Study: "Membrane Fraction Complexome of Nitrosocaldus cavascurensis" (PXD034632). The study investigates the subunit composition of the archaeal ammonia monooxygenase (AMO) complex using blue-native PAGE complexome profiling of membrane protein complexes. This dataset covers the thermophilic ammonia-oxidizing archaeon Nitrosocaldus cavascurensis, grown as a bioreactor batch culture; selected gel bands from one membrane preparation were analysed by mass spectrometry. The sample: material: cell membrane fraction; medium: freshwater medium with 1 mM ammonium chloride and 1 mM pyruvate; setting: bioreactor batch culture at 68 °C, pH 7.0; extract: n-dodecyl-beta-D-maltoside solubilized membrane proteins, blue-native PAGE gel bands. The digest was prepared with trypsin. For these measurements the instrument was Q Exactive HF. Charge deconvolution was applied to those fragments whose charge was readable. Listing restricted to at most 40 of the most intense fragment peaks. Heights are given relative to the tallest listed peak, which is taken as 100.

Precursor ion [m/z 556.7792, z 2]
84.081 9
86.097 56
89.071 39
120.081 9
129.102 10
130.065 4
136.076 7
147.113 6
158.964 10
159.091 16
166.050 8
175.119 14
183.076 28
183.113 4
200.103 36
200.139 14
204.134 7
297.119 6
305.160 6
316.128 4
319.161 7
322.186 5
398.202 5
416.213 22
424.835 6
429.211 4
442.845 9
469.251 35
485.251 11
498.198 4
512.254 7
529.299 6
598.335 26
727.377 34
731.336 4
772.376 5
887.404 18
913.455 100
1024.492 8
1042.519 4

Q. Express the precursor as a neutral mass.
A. 1111.544 Da, i.e. (m/z − 1.00728) × 2.

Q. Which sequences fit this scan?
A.
1) AQWELYFR	0.99

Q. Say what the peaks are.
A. 86.097: imm L/I | 120.081: imm F | 136.076: imm Y | 159.091: imm W | 175.119: y1+ | 183.076: b2-NH3+ | 200.103: b2+ | 305.160: y2-NH3+ | 316.128: internal WE | 322.186: y2+ | 429.211: internal WEL | 485.251: y3+ | 498.198: b4-NH3+ | 512.254: y7-H2O++ | 598.335: y4+ | 727.377: y5+ | 913.455: y6+ | 1024.492: y7-NH3+